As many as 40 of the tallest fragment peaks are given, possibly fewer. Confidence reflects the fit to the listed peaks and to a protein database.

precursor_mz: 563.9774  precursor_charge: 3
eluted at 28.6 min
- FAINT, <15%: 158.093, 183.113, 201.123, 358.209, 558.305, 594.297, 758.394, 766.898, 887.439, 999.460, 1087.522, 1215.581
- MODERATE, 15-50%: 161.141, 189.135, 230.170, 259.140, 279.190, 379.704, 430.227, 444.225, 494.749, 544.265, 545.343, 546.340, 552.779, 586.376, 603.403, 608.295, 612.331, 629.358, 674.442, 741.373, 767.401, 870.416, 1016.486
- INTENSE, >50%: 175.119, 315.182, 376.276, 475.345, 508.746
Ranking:
1) [TMT6plex]-RQDEEEAQVK[TMT6plex] | very high
PTMs: a TMT 6/10/11-plex tag on the N-terminus and a TMT 6/10/11-plex tag on K10; Molecular formula: C65[13C]8H122N18[15N]2O25; Calculated monoisotopic mass: 1688.9099 Da; Cleavages seen: 7 of 9; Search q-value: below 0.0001; From protein: mRNA export factor GLE1 (GLE1, Q53GS7); Location: 338-347; Stretches of unproven order: R1-D3
Ion assignments: b3++ at 315.182 | y1 at 376.276 | y2 at 475.345 | b6++ at 508.746 | intact tag at 230.170 | b5++ at 444.225 | b3-NH3 at 612.331 | b8++ at 608.295 | y3-NH3 at 586.376 | y3 at 603.403 | y4 at 674.442 | b4-NH3 at 741.373 | b4++ at 379.704 | b6 at 1016.486 | b7++ at 544.265 | b5-NH3 at 870.416 | b3 at 629.358 | b7 at 1087.522 | b4 at 758.394 | b6-NH3 at 999.460 | parent-NH3+++ at 558.305 | b8 at 1215.581 | b5 at 887.439

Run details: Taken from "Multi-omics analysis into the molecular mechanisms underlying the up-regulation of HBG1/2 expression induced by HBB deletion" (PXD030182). Sample source (organism): Homo sapiens. Sample details: strain: HUDEP2; material: cells; mixed conditions: wild type and HBB knockout. Peptides were generated by digestion with trypsin. MS/MS on LTQ Orbitrap, fragmentation by HCD.